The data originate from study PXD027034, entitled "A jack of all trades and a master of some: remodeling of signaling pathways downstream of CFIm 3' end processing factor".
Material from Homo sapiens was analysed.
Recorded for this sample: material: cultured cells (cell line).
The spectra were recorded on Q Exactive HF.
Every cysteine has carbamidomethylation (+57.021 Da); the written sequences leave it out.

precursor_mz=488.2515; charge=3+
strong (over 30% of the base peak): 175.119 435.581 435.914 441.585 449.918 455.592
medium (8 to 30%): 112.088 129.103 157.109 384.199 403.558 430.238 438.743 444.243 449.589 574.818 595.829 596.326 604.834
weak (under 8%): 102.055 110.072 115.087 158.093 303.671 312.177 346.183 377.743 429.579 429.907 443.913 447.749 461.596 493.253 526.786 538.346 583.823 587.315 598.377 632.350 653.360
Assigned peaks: no ion series assigned
Candidate sequences: no peptide assigned
Precursor neutral mass: 1461.733 Da